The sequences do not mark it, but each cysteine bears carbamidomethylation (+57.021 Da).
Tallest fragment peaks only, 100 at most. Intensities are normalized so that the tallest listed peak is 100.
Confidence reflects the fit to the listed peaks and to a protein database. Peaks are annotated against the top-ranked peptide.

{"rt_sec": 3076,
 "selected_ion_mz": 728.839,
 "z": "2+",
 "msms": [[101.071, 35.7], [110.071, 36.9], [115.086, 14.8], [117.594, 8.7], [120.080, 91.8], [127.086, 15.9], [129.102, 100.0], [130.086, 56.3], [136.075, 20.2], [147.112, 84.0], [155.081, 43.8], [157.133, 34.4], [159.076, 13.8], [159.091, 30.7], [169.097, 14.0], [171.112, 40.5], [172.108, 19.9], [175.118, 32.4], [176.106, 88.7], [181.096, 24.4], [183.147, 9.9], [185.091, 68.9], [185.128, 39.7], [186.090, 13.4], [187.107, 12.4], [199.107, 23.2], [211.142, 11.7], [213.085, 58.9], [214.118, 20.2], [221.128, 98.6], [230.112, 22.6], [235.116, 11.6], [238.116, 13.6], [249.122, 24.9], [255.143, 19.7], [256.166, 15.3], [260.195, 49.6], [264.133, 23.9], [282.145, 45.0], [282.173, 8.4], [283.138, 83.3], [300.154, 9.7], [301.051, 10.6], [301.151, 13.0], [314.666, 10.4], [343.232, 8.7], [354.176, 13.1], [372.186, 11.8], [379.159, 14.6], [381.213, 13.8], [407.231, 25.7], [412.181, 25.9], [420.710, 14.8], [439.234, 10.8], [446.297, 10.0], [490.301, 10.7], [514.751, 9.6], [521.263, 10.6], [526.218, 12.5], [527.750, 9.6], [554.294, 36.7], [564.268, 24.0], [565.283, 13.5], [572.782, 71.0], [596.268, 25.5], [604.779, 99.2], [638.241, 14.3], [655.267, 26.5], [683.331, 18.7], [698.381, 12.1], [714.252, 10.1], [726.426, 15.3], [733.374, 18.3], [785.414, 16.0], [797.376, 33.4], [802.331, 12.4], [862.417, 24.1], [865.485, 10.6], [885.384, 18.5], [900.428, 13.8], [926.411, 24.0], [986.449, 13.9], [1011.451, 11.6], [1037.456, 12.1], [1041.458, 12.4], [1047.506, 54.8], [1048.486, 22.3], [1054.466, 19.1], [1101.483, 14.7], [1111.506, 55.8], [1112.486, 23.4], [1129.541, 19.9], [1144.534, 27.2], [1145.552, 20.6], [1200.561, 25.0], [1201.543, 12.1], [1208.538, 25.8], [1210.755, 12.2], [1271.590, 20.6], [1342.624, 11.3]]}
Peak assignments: y1 +K = 147.112, y2 +I = 260.195, y3 +M[Oxidation] = 407.231, y4 +F = 554.294, y5 +E = 683.331, y6 +N = 797.376, y7 +E = 926.411, y8 +Q = 1054.466, y8^2 = 527.750, y9 +G = 1111.506, y10 +P = 1208.538, y10^2 = 604.779, b2 +FT = 249.122, y1-H2O = 129.102, y1-NH3 = 130.086, y3-CH4SO = 343.232, y4-CH4SO = 490.301, y8-NH3 = 1037.456, y9-CH4SO = 1047.506, y10-CH4SO^2 = 572.782, y10-NH3^2 = 596.268, b8-H2O = 885.384, a2 = 221.128, PGQ internal = 283.138, PGQE internal = 412.181, PGQEN internal = 526.218, PGQENE internal = 655.267, imm(Q) = 101.071, imm(F) = 120.080
Candidate: FTPGQENEFM[Oxidation]IK 99%
Mods: oxidation on M10; Chemical formula: C65H97N15O21S; Monoisotopic mass: 1455.6704 Da

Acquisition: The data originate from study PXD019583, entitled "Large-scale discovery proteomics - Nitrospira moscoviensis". In terms of species, the sample is from Nitrospira moscoviensis. The digestion used trypsin. Analysis was carried out on Q Exactive.